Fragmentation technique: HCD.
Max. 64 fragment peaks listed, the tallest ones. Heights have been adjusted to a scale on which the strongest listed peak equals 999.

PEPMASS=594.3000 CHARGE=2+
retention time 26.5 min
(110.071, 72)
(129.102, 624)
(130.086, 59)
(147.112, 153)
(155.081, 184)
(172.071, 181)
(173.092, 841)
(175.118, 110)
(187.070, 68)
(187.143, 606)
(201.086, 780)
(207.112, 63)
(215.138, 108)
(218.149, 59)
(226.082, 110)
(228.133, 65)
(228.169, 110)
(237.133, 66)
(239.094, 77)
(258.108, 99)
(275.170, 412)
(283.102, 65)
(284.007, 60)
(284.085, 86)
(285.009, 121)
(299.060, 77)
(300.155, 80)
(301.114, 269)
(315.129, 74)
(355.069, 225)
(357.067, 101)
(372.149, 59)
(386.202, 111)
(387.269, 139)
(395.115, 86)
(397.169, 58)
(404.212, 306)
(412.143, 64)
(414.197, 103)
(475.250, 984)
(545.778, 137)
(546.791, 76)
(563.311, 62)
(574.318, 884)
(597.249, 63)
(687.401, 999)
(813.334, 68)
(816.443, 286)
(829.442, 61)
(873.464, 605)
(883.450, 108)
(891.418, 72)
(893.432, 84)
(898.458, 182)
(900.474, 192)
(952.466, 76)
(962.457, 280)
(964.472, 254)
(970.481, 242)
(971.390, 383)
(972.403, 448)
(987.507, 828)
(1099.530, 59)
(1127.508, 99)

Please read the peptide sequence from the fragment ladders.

The precursor m/z of 594.3000 at charge 2+ translates to a neutral mass of 1186.585 Da.

The y series is read from the C-terminus and starts from water plus a proton (19.018):
y1 147.112: +128.094 = K
y2 218.149: +71.037 = A
y3 275.170: +57.021 = G
y4 404.212: +129.042 = E
y5 475.250: +71.038 = A
y6 574.318: +99.068 = V
y7 687.401: +113.083 = L/I
y8 816.443: +129.042 = E
y9 873.464: +57.021 = G
y10 987.507: +114.043 = N
Last y ion to whole peptide (MH+): 200.09 = a mass that would fit A + E

The b ladder begins at 1.007 (a proton) and is read from the N-terminus:
b2 201.086: +200.079 = a mass that would fit A + E
b3 315.129: +114.043 = N
b4 372.149: +57.020 = G

Partial sequence: <gap 200.079>NGELVAEGAK. Each L may be isoleucine.

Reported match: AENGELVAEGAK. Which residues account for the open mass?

200.079 = AE (calculated 200.080)
Total: 1186.583 Da calculated, 1186.585 Da from the precursor.

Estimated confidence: near certain
Peaks accounted for:
* 129.10 = y_1-H2O
* 130.09 = y_1-NH3
* 147.11 = y_1
* 172.07 = int NG
* 173.09 = a_2
* 187.07 = int GE
* 201.09 = b_2
* 218.15 = y_2
* 258.11 = int AEG
* 275.17 = y_3
* 283.10 = int ENG-H2O
* 300.16 = int GEL
* 301.11 = int ENG
* 315.13 = b_3
* 372.15 = b_4
* 386.20 = y_4-H2O
* 404.21 = y_4
* 414.20 = int NGEL
* 475.25 = y_5
* 574.32 = y_6
* 597.25 = b_6-NH3
* 687.40 = y_7
* 816.44 = y_8
* 873.46 = y_9
* 970.48 = y_10-NH3
* 987.51 = y_10
* 1099.53 = y_11-NH3